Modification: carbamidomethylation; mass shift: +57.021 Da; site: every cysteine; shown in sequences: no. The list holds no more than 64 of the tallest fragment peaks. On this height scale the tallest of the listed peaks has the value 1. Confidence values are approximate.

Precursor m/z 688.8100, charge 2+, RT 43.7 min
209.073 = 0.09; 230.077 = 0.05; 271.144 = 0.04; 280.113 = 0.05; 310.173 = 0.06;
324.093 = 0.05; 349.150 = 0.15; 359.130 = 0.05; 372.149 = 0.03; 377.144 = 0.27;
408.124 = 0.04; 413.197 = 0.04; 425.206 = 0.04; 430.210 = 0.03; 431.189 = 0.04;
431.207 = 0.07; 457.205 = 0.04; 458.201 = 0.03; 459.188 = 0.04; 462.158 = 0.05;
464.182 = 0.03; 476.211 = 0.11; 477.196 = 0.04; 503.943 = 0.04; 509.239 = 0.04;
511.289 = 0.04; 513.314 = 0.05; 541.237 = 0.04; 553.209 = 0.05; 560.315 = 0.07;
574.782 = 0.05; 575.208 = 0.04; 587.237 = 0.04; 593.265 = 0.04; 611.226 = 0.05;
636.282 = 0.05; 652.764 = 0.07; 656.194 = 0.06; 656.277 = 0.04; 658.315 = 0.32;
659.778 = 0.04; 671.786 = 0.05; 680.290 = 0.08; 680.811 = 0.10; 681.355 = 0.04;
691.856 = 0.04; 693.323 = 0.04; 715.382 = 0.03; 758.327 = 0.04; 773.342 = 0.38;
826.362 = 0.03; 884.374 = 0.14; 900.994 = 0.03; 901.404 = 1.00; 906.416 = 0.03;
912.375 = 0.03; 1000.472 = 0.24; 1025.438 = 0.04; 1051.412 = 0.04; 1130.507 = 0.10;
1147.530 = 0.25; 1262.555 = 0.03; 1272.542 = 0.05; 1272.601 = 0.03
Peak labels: 310.173 y(2)+, 658.315 y(5)+, 773.342 y(6)+, 901.404 y(7)+, 1000.472 y(8)+, 1147.530 y(9)+, 1262.555 y(10)+, 230.077 b(2)+, 377.144 b(3)+, 476.211 b(4)+, 884.374 y(7)-NH3+, 1130.507 y(9)-NH3+, 359.130 b(3)-H2O+, 458.201 b(4)-H2O+, 459.188 b(4)-NH3+, 587.237 b(5)-NH3+, 349.150 a(3)+, 680.290 parent-NH3++
First choice: NDFVQDYNAYK
Probability correct: 0.99
Precursor mass error: +0.7 ppm; Share of listed intensity explained: 61%; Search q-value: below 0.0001; Precursor neutral mass: 1375.605 Da; Order not fixed by the main ion series: Y7-A9, Y10-K11

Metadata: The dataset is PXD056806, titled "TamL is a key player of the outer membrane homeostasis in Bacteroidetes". Species sampled: Flavobacterium johnsoniae. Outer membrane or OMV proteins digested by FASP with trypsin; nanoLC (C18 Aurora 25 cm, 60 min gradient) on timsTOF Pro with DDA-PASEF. Recorded for this sample: medium: CYE medium. Proteolytic enzyme: trypsin. The instrument was timsTOF Pro.